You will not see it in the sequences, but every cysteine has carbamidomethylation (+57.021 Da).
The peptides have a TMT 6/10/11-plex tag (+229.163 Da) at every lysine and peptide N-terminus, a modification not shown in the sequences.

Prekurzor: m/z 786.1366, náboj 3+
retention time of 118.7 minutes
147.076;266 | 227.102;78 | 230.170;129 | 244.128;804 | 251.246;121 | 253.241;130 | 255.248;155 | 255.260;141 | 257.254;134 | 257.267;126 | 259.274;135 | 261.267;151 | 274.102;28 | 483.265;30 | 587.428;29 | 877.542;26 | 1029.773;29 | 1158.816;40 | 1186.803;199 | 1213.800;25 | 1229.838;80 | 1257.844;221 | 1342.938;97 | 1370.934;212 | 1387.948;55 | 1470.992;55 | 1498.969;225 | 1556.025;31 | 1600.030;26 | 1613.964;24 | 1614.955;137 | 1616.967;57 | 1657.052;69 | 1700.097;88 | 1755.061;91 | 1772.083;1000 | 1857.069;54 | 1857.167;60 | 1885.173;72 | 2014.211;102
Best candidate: KKLEALQTGDLEVPQ, 0.99
Calculated mass: 2355.3982 Da | Mass error: -4.3 ppm | Intensity explained: 70% | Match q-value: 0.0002 | Protein match: Uncharacterized protein (MGAL_10B050023, A0A8B6FTQ7) | Location: 55-69 | Protein's organism: Mytilus galloprovincialis | Precursor neutral mass: 2355.388 Da | Residues whose order the peaks leave open: K2-E4
What each peak is:
147.076;266 (y1) | 227.102;78 (y2-NH3) | 230.170;129 (cleaved tag) | 244.128;804 (y2) | 251.246;121 (unassigned) | 253.241;130 (unassigned) | 255.248;155 (unassigned) | 255.260;141 (unassigned) | 257.254;134 (unassigned) | 257.267;126 (unassigned) | 259.274;135 (unassigned) | 261.267;151 (unassigned) | 274.102;28 (int TGD) | 483.265;30 (unassigned) | 587.428;29 (b1) | 877.542;26 (b10-H2O^2) | 1029.773;29 (a3) | 1158.816;40 (a4) | 1186.803;199 (b4) | 1213.800;25 (unassigned) | 1229.838;80 (unassigned) | 1257.844;221 (b5) | 1342.938;97 (a6) | 1370.934;212 (b6) | 1387.948;55 (unassigned) | 1470.992;55 (a7) | 1498.969;225 (b7) | 1556.025;31 (unassigned) | 1600.030;26 (b8) | 1613.964;24 (unassigned) | 1614.955;137 (unassigned) | 1616.967;57 (unassigned) | 1657.052;69 (b9) | 1700.097;88 (unassigned) | 1755.061;91 (b10-NH3) | 1772.083;1000 (b10) | 1857.069;54 (unassigned) | 1857.167;60 (a11) | 1885.173;72 (b11) | 2014.211;102 (b12)

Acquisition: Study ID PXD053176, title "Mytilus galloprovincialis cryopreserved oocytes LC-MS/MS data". Sample species: Mytilus galloprovincialis. Conditions of this sample: material: oocytes; multiplexed conditions: seawater control, DMSO 1.5 M, ethylene glycol 1.5 M, each cryoprotectant with flash freezing or monitored slow freezing; fraction: 5. Enzyme used for proteolysis: trypsin. Instrument of acquisition: LTQ Orbitrap Elite.